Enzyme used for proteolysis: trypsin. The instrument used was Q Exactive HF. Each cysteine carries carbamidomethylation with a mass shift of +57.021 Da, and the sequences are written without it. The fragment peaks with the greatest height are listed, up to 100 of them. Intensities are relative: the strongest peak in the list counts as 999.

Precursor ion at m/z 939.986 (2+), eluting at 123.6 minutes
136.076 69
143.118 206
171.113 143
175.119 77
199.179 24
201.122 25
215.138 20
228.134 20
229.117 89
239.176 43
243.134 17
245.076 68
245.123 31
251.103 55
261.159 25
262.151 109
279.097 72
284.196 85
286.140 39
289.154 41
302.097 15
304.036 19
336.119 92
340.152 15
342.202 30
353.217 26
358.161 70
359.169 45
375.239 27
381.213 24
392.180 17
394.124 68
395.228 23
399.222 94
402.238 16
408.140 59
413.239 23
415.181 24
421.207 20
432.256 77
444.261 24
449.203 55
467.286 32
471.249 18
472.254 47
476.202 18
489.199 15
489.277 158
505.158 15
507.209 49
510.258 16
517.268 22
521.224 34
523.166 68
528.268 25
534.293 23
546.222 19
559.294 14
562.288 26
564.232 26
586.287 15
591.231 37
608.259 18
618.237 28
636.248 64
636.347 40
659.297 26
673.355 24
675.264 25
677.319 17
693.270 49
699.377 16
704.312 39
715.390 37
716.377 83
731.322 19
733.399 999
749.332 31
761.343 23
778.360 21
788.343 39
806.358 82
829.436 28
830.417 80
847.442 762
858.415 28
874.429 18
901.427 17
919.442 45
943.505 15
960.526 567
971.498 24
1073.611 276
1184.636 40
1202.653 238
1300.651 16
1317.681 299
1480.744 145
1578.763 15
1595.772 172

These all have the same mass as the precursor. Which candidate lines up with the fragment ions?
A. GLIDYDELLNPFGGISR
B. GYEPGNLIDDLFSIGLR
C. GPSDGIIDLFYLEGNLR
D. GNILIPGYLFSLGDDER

Option A, GLIDYDELLNPFGGISR.

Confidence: 0.99
Matched peaks:
* 136.076 = imm. Y
* 143.118 = a2
* 171.113 = b2
* 175.119 = y1
* 201.122 = int(IS)
* 215.138 = int(EL-CO)
* 228.134 = int(LN)
* 229.117 = int(ID)
* 243.134 = int(EL)
* 245.076 = int(DE)
* 245.123 = y2-NH3
* 251.103 = int(DY-CO)
* 262.151 = y2
* 279.097 = int(DY)
* 284.196 = b3
* 340.152 = int(DEL-H2O)
* 342.202 = int(LID)
* 358.161 = int(DEL)
* 359.169 = int(NPF)
* 375.239 = y3
* 381.213 = b4-H2O
* 392.180 = int(IDY)
* 394.124 = int(DYD)
* 399.222 = b4
* 408.140 = int(YDE)
* 432.256 = y4
* 471.249 = int(DELL)
* 472.254 = y5-NH3
* 489.277 = y5
* 507.209 = int(IDYD)
* 521.224 = int(YDEL)
* 523.166 = int(DYDE)
* 534.293 = a5
* 562.288 = b5
* 636.347 = y6
* 677.319 = b6
* 715.390 = y7-H2O
* 716.377 = y7-NH3
* 733.399 = y7
* 778.360 = a7
* 788.343 = b7-H2O
* 806.358 = b7
* 829.436 = y8-H2O
* 830.417 = y8-NH3
* 847.442 = y8
* 901.427 = b8-H2O
* 919.442 = b8
* 943.505 = y9-NH3
* 960.526 = y9
* 1073.611 = y10
* 1184.636 = y11-H2O
* 1202.653 = y11
* 1300.651 = y12-NH3
* 1317.681 = y12
* 1480.744 = y13
* 1595.772 = y14